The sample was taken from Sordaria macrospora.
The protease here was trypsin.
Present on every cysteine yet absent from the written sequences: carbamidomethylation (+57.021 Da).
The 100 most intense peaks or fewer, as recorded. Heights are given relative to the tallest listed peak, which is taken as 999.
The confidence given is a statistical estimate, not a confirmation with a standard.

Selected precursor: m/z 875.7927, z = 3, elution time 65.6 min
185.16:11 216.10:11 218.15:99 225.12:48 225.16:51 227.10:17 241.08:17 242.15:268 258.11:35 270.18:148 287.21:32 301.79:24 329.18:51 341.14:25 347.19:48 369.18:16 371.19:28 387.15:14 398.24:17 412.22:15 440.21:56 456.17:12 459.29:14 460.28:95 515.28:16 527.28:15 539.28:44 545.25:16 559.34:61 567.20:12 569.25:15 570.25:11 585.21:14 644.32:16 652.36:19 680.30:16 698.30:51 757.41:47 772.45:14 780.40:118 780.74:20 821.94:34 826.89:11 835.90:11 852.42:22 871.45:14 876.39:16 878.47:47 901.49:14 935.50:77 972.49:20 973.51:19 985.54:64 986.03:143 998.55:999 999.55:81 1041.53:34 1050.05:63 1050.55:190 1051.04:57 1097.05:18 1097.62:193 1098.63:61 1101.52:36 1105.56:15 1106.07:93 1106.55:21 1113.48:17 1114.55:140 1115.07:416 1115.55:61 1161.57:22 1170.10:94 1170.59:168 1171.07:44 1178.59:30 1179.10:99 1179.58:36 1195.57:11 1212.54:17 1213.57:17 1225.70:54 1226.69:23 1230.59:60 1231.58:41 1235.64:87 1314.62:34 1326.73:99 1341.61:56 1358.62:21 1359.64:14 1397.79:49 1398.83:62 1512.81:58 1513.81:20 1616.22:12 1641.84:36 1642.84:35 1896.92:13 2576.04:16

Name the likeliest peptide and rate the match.
GVLQEETNLEDATKVPENVVLEAK [99%]

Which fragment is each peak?
998.55 y9, 242.15 internal LQ, 1097.62 y10, 270.18 b3, 1114.55 y20++, 218.15 y2, 460.28 y4, 1170.10 y21-NH3++, 1106.07 y20-NH3++, 999.55 y9 13C, 985.54 y18++, 1050.05 y19++, 559.34 y5, 1098.63 y10 13C, 1512.81 y14, 440.21 internal VPEN, 1225.70 y11, 329.18 y3-H2O, 1397.79 y13, 347.19 y3, 539.28 internal PENVV, 1641.84 y15, 1642.84 y15 13C, 258.11 internal QE, 1041.53 y19-NH3++, 1178.59 y21++, 371.19 internal LQE, 341.14 internal PEN, 1513.81 y14 13C, 652.36 internal PENVVL, 398.24 b4, 227.10 internal PE, 1105.56 y20-H2O++, 527.28 b5, 901.49 y8, 772.45 y7, 387.15 internal QEE, 216.10 internal TN

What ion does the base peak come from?
m/z 998.55 is y9: the last 9 residues (PENVVLEAK), charge 1+.

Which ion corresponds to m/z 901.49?
The peak at m/z 901.49 is the ion y8, which here means the last 8 residues (ENVVLEAK), charge 1+.

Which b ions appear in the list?
b3, b4 and b5.

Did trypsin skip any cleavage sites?
1 found, after K14.